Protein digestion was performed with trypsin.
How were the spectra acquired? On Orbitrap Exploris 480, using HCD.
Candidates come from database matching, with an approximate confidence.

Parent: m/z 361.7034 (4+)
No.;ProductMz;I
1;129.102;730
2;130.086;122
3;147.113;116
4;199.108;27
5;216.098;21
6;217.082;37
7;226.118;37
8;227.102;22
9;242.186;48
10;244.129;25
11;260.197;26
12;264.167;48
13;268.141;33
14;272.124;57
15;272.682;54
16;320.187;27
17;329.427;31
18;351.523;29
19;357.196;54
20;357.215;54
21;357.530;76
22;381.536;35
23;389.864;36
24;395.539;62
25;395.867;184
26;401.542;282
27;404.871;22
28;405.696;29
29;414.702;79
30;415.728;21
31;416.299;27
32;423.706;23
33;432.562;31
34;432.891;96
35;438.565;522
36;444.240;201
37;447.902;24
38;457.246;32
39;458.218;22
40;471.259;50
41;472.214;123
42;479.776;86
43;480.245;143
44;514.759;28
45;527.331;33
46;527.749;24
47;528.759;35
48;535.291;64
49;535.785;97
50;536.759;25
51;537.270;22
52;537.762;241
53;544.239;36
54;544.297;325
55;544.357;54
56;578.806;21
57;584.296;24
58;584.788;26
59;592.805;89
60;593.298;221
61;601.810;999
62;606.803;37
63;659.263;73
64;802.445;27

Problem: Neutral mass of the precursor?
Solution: Result 1442.784 Da; calc: (m/z − 1.00728) × 4.

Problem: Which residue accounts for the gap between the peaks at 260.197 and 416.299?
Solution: With a residue mass of 156.101, arginine (R) matches the gap of 156.102.

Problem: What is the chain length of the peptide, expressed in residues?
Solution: It has 11 residues.

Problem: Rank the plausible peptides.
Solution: LKDEREEQRLK
Reliability: firm, 99%

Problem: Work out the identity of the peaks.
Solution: 129.102 (y1-H2O), 130.086 (y1-NH3), 147.113 (y1), 242.186 (b2), 244.129 (internal-KD), 260.197 (y2), 264.167 (y4-NH3²⁺), 272.682 (y4²⁺), 320.187 (y7³⁺), 357.215 (b3), 395.539 (b9³⁺), 401.542 (y9³⁺), 416.299 (y3), 444.240 (y10³⁺), 471.259 (y7-NH3²⁺), 479.776 (y7²⁺), 514.759 (b8²⁺), 527.331 (y4-NH3), 535.291 (y8-H2O²⁺), 535.785 (y8-NH3²⁺), 544.239 (internal-EREE), 544.297 (y8²⁺), 544.357 (y4), 584.296 (b9-NH3²⁺), 592.805 (b9²⁺), 593.298 (y9-NH3²⁺), 601.810 (y9²⁺), 802.445 (y6)

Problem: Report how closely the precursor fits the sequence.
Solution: +0.2 ppm, based on a calculated m/z of 361.7033.

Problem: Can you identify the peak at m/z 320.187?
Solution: The ion y7³⁺ gives the peak at m/z 320.187; it corresponds to the last 7 residues (REEQRLK), charge 3+.